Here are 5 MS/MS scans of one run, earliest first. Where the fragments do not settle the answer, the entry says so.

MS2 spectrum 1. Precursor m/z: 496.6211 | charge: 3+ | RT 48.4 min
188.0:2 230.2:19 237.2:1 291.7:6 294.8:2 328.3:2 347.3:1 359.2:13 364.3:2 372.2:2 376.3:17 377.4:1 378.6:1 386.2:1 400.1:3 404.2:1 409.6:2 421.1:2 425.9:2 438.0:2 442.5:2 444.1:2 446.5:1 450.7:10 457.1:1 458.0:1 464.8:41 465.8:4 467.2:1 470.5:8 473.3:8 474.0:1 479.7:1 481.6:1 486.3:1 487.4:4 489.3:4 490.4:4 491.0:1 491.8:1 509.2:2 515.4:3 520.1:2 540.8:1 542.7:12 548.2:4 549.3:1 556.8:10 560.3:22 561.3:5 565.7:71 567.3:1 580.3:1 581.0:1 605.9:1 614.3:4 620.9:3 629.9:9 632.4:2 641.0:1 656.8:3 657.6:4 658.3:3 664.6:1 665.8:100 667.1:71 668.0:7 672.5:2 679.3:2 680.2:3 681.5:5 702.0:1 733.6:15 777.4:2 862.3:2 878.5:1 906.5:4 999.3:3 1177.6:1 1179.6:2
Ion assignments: 565.7 is y8^2; 464.8 is b6^2; 560.3 is y3; 376.3 is y1; 359.2 is b1; 561.3 is y3 iso1; 489.3 is y2; 614.3 is b4; 999.3 is b7; 777.4 is b5; 377.4 is y1 iso1
Assignment: (tmt)-EVGVYEALK(tmt) and a sodium ion in place of a proton (+21.982 Da), position not fixed by the fragments (prob. 90%)

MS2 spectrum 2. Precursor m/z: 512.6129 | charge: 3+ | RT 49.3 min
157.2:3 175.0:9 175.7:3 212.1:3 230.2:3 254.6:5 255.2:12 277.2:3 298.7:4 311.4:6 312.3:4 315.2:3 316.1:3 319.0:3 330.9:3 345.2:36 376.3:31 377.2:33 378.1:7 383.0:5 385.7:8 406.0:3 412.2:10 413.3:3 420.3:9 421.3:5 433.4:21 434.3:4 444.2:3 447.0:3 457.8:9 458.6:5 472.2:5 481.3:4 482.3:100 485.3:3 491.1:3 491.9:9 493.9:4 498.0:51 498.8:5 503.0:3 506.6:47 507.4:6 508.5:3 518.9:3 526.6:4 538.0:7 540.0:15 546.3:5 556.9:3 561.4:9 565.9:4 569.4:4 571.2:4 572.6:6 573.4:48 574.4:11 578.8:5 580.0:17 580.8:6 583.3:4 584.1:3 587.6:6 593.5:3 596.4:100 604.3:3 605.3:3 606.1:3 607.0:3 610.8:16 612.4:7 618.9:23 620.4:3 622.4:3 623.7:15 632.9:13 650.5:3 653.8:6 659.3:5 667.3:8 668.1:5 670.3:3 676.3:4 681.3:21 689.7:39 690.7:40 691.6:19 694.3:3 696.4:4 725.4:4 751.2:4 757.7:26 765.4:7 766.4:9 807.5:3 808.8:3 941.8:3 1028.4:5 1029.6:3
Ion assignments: 596.4 is y11^2; 482.3 is b7^2; 573.4 is y5; 506.6 is precursor-18^3; 345.2 is b1; 681.3 is b11^2; 540.0 is y10^2; 623.7 is b10-18^2; 632.9 is b10^2; 255.2 is y2-17; 574.4 is y5 iso1; 175.0 is y1; 612.4 is b4; 725.4 is b5
Assignment: (tmt)-DIPGLTDTTVPR, carrying a sodium ion in place of a proton (+21.982 Da) at an undetermined site (prob. 90%)

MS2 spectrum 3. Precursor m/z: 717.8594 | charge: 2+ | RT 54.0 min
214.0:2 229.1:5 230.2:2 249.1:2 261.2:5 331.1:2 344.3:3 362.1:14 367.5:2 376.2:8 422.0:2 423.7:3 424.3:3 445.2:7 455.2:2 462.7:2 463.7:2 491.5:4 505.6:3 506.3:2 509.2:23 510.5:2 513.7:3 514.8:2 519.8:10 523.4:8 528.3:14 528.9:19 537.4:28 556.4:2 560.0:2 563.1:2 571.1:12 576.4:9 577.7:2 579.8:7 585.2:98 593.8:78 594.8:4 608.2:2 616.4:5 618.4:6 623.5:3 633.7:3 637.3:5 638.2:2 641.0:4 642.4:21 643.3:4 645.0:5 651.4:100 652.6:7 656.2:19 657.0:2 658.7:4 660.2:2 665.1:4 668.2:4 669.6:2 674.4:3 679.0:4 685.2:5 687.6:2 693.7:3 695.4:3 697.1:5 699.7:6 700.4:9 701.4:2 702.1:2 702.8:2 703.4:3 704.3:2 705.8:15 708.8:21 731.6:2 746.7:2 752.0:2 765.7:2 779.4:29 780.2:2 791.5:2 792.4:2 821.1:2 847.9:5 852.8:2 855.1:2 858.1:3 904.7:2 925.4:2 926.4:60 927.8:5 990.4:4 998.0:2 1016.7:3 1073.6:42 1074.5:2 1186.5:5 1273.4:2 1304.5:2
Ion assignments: 651.4 is b9^2; 593.8 is b8^2; 926.4 is b6; 1073.6 is b7; 779.4 is b5; 537.4 is b7^2; 509.2 is y4; 708.8 is precursor-18^2; 642.4 is b9-18^2; 656.2 is y5; 528.3 is b7-18^2; 362.1 is y3; 445.2 is b2; 616.4 is b4; 990.4 is y8; 249.1 is y2; 1074.5 is b7 iso1; 657.0 is y5 iso1
Assignment: K(tmt)SGNYFFLDD (prob. 90%)
Mods: a TMT 6/10/11-plex tag on K1
Bond coverage: 7 of 9

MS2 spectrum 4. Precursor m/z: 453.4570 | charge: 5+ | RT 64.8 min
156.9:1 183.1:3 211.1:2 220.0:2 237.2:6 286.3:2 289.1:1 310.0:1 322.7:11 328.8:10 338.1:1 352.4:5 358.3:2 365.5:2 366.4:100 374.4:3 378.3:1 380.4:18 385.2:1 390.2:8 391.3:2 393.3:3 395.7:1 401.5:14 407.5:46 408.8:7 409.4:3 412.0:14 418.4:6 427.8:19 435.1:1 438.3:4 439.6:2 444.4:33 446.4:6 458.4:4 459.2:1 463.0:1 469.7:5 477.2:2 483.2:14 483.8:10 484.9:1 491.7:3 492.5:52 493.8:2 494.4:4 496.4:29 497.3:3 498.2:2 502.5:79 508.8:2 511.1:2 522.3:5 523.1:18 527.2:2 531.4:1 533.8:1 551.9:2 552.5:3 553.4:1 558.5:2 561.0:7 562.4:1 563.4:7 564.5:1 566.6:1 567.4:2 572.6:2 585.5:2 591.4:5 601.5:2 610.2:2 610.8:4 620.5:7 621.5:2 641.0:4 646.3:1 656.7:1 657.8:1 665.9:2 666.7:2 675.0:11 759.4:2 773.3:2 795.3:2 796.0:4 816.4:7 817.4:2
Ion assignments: no assignments
Assignment: none found

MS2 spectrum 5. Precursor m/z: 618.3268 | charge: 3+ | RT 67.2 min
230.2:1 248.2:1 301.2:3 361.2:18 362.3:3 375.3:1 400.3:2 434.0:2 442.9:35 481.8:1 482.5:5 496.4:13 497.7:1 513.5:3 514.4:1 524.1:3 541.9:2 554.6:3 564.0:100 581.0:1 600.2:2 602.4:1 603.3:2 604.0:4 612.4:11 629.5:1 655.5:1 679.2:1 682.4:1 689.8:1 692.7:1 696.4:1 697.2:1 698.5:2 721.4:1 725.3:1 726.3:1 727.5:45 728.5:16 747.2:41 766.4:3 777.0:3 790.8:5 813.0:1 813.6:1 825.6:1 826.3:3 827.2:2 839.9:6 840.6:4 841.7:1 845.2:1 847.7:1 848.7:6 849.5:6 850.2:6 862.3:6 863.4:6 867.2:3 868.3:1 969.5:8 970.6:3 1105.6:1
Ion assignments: 564.0 is y10^2; 727.5 is b5 or y13^2; 747.2 is b12^2; 442.9 is y8^2; 361.2 is y3; 496.4 is b3-17; 612.4 is b4; 969.5 is b7; 839.9 is b14^2; 604.0 is b10-18^2; 301.2 is b1; 777.0 is y14^2; 513.5 is b3; 970.6 is b7 iso1; 362.3 is y3 iso1
Assignment: (tmt)-AVLVDLEPGTMDSVR plus a sodium ion in place of a proton (+21.982 Da), site not determined (prob. 90%)

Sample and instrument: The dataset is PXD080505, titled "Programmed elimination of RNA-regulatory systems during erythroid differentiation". Organisms in this study: Homo sapiens and Mus musculus. The study asks how the CTLH (GID) ubiquitin ligase complex, directed by YPEL5, eliminates RNA-regulatory proteins during late erythropoiesis. These runs are the 12 basic reversed-phase fractions of one TMT-multiplexed proteomics experiment on sorted blood reticulocytes, apparently comparing mice deficient in UBE2H or MAEA (CTLH pathway components) with controls. The sample: material: sorted blood reticulocytes; method: TMT multiplexed, SPS-MS3 with FAIMS; fraction: BPRP fraction 03. Proteins were digested with trypsin. Note that fragmentation was by CID. Fragment masses are of low resolution, good to about 0.5 m/z.